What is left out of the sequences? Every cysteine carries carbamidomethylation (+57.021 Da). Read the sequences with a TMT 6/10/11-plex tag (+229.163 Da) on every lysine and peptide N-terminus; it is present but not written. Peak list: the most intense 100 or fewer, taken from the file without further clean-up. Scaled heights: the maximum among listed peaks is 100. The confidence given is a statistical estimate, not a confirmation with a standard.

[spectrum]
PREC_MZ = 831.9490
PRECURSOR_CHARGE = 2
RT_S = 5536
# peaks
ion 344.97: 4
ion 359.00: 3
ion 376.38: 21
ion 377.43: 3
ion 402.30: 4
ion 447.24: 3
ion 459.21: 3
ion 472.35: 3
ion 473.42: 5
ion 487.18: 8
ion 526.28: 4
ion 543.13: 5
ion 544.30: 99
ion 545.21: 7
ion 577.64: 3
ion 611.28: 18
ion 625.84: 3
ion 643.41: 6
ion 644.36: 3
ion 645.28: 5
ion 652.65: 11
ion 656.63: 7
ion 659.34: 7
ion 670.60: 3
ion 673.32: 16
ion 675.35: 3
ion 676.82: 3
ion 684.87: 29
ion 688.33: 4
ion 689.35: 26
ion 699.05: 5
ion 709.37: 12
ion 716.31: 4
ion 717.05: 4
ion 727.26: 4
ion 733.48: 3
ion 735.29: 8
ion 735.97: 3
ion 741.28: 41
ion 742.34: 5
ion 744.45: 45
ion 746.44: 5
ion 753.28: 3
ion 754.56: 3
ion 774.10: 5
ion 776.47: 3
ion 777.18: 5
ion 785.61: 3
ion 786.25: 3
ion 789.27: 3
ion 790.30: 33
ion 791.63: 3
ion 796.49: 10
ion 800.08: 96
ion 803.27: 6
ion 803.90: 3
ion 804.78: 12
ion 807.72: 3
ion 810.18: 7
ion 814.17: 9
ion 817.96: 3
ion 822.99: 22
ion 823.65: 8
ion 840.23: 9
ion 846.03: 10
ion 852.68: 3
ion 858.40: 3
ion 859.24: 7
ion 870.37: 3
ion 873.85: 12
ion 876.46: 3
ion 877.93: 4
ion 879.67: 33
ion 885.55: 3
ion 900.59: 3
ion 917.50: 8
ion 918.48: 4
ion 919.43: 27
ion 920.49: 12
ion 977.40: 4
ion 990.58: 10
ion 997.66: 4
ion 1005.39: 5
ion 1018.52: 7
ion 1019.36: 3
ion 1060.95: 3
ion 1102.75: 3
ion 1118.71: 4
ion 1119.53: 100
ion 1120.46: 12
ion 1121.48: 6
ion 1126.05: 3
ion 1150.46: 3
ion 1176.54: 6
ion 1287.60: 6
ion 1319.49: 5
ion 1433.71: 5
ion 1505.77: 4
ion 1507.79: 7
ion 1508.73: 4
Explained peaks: 376.38: y1 +K; 447.24: y2 +A; 544.30: y3 +P; 659.34: y4 +D; 919.43: y6 +PY; 990.58: y7 +A; 1176.54: y8 +W; 689.35: y10^2 +AE; 487.18: b3 +GAE; 673.32: b4 +W; 744.45: b5 +A; 1119.53: b8 +PYD; 459.21: a3; 645.28: a4; 822.99: parent-H2O^2; 377.43: y1+i; 545.21: y3+i; 920.49: y6+i; 1120.46: b8+i
Putative peptide: GAEWAPYDPAK
Certainty: 0.99
Chemical formula: C72[13C]8H117N15[15N]2O21; Theoretical neutral mass: 1661.8819 Da; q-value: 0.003; Protein's organism: Paratrimastix pyriformis; Cleavage: one end was not made by the enzyme

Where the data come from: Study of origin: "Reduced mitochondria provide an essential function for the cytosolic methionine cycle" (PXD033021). Taxon: Paratrimastix pyriformis. The sample: material: cells; tmt channels: differential centrifugation subcellular fractions (LOPIT). Proteolysis was carried out with trypsin. Acquired on Orbitrap Fusion with CID. Fragment tolerance: 0.5 m/z.